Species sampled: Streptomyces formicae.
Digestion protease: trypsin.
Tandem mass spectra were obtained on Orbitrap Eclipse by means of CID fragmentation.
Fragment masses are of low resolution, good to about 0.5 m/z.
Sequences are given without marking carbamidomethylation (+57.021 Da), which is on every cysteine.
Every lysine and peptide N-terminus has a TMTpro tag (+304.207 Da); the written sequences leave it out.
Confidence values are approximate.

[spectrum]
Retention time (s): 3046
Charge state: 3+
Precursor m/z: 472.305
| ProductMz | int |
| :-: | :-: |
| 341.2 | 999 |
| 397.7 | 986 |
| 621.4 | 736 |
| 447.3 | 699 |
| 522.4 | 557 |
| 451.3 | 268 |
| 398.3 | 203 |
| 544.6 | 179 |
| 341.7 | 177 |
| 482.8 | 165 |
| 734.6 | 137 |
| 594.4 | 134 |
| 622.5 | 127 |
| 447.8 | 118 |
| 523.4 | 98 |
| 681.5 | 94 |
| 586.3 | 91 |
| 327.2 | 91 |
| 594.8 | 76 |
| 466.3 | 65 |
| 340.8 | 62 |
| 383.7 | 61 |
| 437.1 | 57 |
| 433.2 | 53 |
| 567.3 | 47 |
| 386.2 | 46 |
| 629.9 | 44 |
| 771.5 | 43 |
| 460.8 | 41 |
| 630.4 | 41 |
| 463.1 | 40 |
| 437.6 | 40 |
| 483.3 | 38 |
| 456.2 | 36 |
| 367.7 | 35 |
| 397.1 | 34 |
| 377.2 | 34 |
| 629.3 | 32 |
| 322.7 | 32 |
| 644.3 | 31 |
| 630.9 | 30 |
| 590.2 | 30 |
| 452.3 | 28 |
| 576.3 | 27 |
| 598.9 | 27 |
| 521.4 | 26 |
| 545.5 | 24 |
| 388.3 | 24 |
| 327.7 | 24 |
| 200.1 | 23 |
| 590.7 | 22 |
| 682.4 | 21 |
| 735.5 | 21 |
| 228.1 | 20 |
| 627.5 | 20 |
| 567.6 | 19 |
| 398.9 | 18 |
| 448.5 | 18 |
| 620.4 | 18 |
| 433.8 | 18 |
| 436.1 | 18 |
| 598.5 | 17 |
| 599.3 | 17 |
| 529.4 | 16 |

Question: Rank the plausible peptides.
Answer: APAHIVAK
Probability correct: 95%
Competing matches: nothing close

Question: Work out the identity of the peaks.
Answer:
341.2 → b4^2+
397.7 → b5^2+
621.4 → y3
447.3 → b6^2+
522.4 → y2
451.3 → y1
482.8 → b7^2+
734.6 → y4
622.5 → y3 13C
523.4 → y2 13C
681.5 → b4
452.3 → y1 13C
682.4 → b4 13C
735.5 → y4 13C

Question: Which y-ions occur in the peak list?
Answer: y1, y2, y3 and y4.

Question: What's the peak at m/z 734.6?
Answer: For m/z 734.6, the assignment is y4: the last 4 residues (IVAK), charge 1+.

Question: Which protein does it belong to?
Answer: ThiJ/PfpI family protein (KY5_7117, A0A291QL09), residues 194 to 201.

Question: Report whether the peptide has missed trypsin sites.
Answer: No missed sites.